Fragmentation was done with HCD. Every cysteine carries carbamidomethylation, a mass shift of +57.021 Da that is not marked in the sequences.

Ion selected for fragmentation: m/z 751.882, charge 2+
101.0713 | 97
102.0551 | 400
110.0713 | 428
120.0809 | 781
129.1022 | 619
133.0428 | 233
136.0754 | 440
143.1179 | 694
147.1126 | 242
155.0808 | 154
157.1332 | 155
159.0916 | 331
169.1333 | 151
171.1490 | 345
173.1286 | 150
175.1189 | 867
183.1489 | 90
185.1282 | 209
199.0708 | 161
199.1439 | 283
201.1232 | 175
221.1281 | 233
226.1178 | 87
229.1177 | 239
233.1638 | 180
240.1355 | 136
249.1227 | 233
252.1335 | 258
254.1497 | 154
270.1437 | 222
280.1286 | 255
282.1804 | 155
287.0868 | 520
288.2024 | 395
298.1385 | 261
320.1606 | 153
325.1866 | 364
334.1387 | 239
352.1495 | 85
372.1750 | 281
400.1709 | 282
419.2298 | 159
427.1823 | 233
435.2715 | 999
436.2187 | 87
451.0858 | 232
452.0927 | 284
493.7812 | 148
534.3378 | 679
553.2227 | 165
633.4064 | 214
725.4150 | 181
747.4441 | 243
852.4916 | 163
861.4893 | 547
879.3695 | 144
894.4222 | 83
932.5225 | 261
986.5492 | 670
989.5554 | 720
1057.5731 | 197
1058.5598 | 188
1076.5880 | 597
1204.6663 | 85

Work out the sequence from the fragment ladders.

The precursor's neutral mass is 1501.749 Da, given m/z 751.882 and charge 2+.

The y ladder begins at 19.018 (water plus a proton) and is read from the C-terminus:
y1 175.1189: +156.1011 = R
y2 288.2024: +113.0835 = L/I
y3 435.2715: +147.0691 = F
y4 534.3378: +99.0663 = V
y5 633.4064: +99.0686 = V
y6 747.4441: +114.0377 = N
y7 861.4893: +114.0452 = N
y8 932.5225: +71.0332 = A
y9 989.5554: +57.0329 = G
y10 1076.5880: +87.0326 = S
Between the last y ion and the whole peptide (MH+): 426.17 = unidentified residues

b ions in order from the N-terminus, measured from a proton (1.007):
b ion 199.0708: +198.0635 = unidentified residues
b ion 298.1385: +99.0677 = V
b ion 427.1823: +129.0438 = E

Reading, N- to C-terminus: [gap 198.0635]VESGANNVVFLR (unresolved stretches are given as masses). I and L are not distinguished.

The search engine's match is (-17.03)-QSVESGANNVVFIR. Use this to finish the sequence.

Gap 198.0635 -> (-17.03)-QS (198.064)
Total: 1501.753 Da calculated, 1501.749 Da from the precursor.

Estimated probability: 0.99
Annotated peaks: 101.0713 [imm Q]; 102.0551 [imm E]; 120.0809 [imm F]; 171.1490 [VV-28 internal]; 175.1189 [y1]; 199.0708 [b2]; 199.1439 [VV internal]; 201.1232 [VE-28 internal]; 229.1177 [VE internal]; 270.1437 [a3]; 280.1286 [b3-18]; 288.2024 [y2]; 298.1385 [b3]; 427.1823 [b4]; 435.2715 [y3]; 534.3378 [y4]; 553.2227 [b6-18]; 633.4064 [y5]; 747.4441 [y6]; 861.4893 [y7]; 932.5225 [y8]; 989.5554 [y9]; 1058.5598 [y10-18]; 1076.5880 [y10]